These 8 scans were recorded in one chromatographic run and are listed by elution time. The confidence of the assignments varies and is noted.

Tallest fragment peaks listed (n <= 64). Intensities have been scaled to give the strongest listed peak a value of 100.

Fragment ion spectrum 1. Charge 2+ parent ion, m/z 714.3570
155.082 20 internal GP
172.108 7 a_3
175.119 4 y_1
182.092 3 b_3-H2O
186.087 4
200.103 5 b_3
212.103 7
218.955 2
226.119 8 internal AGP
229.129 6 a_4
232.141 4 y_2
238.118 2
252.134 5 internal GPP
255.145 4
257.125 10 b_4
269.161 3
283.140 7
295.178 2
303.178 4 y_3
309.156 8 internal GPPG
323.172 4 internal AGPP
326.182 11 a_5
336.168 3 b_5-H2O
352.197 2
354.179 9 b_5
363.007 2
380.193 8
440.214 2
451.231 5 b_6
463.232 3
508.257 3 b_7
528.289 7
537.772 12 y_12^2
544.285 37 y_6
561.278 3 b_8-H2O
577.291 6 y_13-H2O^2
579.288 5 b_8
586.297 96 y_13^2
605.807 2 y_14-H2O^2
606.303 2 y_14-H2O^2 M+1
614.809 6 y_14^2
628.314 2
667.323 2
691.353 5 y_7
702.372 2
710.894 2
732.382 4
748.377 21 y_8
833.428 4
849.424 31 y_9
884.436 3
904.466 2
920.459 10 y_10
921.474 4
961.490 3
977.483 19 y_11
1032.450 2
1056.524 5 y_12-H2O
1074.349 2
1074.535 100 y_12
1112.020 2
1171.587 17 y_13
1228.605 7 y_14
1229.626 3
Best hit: GAAGPPGATGFP(+15.99)GAAGR
Estimated confidence: more likely than not, 70%
Not ruled out: n/a
Precursor neutral mass: 1426.699 Da

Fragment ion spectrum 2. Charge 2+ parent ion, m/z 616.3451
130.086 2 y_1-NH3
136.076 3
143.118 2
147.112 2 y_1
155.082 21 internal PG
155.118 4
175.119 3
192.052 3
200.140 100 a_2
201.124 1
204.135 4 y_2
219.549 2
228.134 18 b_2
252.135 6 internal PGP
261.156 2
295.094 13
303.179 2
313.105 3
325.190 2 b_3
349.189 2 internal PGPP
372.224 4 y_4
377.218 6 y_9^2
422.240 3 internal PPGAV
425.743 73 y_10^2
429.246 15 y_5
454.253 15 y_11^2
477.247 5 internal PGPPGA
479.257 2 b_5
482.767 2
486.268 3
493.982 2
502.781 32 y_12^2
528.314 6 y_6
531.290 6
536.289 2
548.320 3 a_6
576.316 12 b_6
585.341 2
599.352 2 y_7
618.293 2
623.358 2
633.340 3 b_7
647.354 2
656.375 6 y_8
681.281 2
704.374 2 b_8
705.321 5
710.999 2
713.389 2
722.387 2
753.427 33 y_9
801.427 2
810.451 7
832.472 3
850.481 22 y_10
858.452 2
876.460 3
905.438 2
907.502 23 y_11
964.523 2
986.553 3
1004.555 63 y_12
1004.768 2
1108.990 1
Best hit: (+57.02)-GLPGPPGAVGPAGK
Estimated confidence: more likely than not, 70%
Not ruled out: n/a
Precursor neutral mass: 1230.676 Da

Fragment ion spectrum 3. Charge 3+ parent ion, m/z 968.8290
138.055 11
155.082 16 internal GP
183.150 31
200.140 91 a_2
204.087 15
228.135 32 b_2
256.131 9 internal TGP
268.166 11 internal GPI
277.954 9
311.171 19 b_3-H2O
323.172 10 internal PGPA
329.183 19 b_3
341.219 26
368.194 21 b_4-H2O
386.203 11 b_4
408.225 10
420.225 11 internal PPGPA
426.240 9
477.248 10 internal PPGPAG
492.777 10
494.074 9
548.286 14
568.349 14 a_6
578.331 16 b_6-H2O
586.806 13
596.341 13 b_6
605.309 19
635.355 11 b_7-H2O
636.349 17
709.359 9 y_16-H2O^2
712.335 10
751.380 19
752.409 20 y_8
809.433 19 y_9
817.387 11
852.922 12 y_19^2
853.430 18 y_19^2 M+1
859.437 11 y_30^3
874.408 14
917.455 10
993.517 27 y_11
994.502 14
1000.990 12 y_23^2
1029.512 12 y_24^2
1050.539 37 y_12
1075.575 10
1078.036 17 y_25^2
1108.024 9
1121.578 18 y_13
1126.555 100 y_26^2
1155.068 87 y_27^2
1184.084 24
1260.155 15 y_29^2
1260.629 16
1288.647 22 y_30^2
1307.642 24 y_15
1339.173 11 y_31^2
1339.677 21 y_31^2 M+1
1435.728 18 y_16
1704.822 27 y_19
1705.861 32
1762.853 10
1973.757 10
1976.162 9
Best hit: (+57.02)-GLTGPIGPPGPAGAPGDKGEAGPSGPPGPTGAR
Estimated confidence: about even, 50%
Not ruled out: n/a
Precursor neutral mass: 2903.465 Da

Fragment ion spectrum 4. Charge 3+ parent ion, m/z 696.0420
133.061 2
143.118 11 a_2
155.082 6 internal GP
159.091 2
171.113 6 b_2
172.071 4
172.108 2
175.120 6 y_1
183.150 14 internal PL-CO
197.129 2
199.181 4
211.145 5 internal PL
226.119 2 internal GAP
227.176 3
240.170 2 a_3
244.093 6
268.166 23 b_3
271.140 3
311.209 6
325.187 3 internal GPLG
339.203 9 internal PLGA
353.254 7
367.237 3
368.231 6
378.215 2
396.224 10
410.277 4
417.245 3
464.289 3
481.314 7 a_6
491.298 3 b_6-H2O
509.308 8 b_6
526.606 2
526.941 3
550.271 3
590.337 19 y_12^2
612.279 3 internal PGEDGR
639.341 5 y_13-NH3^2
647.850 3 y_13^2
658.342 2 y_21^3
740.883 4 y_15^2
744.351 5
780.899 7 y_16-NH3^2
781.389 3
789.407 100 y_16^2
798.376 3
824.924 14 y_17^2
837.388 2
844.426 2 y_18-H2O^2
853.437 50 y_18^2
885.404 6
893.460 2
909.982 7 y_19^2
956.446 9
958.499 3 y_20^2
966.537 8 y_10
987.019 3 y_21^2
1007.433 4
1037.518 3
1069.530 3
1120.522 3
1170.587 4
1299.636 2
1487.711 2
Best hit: LGPLGAPGEDGRP(+15.99)GPPGSIGIR
Estimated confidence: less likely, 35%
Not ruled out: LGPLGAPGEDGRPGPP(+15.99)GSIGIR, less likely, 35%
The doubt is over which residue is modified.
Precursor neutral mass: 2085.104 Da

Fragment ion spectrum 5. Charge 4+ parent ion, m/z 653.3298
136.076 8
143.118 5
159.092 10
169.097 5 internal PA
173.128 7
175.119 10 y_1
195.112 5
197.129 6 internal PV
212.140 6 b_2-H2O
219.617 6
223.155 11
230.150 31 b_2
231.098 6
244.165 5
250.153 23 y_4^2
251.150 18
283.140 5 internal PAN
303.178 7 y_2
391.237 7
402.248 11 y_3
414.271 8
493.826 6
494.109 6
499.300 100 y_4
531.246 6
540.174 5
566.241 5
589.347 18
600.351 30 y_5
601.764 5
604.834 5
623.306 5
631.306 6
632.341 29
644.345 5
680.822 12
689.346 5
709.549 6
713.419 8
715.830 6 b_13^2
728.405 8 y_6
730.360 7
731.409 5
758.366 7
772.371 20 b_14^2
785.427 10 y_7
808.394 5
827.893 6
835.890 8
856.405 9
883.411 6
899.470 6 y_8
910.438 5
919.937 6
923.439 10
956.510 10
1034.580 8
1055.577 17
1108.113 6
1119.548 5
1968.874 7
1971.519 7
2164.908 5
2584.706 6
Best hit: TKTETITGFQVDAIPANGQTPVQR + a calcium ion in place of two protons (+37.947 Da) (site open)
Estimated confidence: about even, 40%
Not ruled out: n/a
Precursor neutral mass: 2609.290 Da

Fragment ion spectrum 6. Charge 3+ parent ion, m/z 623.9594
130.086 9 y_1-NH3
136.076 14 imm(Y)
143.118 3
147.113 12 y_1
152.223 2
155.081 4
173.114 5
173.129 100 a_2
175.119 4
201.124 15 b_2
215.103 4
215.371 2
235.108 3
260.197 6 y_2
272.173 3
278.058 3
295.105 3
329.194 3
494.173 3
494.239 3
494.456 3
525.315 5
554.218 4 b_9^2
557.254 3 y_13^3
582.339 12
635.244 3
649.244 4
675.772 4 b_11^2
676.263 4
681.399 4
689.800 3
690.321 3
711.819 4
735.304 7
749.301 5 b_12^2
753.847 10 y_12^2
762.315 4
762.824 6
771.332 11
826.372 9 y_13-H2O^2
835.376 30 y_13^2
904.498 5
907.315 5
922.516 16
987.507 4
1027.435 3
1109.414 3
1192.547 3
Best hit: SIYGEKFEDENFILK + a calcium ion in place of two protons (+37.947 Da) (site open)
Estimated confidence: highly likely, 90%
Not ruled out: n/a
From protein: Peptidyl-prolyl cis-trans isomerase A (Ppia, P17742)
Precursor neutral mass: 1868.856 Da

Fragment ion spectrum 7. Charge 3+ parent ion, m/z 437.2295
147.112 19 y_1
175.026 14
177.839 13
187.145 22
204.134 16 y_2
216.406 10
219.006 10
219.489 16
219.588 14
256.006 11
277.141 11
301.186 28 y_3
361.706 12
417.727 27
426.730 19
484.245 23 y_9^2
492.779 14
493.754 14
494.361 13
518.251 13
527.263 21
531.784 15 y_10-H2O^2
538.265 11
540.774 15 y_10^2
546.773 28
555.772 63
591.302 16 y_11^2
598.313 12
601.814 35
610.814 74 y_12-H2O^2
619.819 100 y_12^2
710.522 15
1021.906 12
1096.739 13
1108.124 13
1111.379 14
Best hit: AGTLDLSLSLPGK with a calcium ion in place of two protons (+37.947 Da); the site is not settled
Estimated confidence: highly likely, 90%
Not ruled out: n/a
From protein: Thrombospondin-1 (Thbs1, P35441)
Precursor neutral mass: 1308.667 Da

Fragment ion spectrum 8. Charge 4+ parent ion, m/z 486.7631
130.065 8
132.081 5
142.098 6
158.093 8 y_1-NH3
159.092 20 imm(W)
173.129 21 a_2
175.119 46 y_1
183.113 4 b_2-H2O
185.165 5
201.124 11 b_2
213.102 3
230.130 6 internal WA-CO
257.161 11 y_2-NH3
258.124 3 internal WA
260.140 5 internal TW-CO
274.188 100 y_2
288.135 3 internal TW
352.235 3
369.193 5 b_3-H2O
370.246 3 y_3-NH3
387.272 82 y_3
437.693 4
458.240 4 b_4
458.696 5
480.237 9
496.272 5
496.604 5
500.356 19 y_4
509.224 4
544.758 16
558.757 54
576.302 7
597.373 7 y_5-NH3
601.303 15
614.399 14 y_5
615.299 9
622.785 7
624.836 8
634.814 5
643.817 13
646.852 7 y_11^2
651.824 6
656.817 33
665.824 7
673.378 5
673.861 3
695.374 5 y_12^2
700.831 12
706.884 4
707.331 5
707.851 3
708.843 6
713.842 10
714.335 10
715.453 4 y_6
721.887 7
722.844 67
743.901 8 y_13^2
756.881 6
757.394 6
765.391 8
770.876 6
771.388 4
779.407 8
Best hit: VTWAPPPSIELTNLLVR with a calcium ion in place of two protons (+37.947 Da) (unlocalised)
Estimated confidence: highly likely, 90%
Not ruled out: n/a
From protein: Fibronectin (Fn1, P11276)
Precursor neutral mass: 1943.023 Da

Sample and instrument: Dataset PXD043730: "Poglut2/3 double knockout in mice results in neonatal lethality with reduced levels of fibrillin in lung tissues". The sample comes from Mus musculus. Protein cleavage by trypsin. MS/MS on Q Exactive, fragmentation by HCD.